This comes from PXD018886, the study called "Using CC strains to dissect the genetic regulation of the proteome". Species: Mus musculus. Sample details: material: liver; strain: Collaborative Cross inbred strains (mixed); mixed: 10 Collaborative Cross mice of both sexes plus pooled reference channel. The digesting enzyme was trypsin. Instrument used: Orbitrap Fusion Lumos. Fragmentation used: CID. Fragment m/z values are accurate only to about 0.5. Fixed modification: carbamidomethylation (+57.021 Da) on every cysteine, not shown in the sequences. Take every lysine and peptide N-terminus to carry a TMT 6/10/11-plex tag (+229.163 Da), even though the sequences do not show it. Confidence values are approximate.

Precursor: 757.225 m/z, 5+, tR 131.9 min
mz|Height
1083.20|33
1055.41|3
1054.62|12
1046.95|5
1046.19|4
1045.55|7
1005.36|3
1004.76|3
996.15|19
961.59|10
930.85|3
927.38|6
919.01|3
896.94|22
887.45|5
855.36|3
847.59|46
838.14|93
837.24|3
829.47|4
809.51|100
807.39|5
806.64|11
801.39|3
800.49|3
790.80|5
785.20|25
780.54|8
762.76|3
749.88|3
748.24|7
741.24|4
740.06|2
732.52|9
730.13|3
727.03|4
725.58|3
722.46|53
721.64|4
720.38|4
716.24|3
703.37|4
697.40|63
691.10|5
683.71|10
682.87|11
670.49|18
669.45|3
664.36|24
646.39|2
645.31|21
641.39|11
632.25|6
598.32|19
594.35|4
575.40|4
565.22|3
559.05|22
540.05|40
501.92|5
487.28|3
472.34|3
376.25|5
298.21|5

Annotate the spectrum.
376.25 (y1), 645.31 (y4), 646.39 (y4+i), 664.36 (y15(3+)), 682.87 (y8(2+)), 697.40 (y16(3+)), 732.52 (y9(2+)), 809.51 (y11(2+)), 838.14 (y12(2+)), 847.59 (b14(2+)), 896.94 (b15(2+)), 961.59 (b16(2+)), 1054.62 (b18(2+)), 1083.20 (b19(2+))

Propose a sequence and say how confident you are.
ALFPVVLGHECAGIVESVGPGVTNFKPGDK
Estimated confidence: secure

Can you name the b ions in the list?
b14, b15, b16, b18 and b19.

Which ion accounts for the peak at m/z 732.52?
mz=732.52; ion=y9(2+); description=the last 9 residues (VTNFKPGDK), charge 2+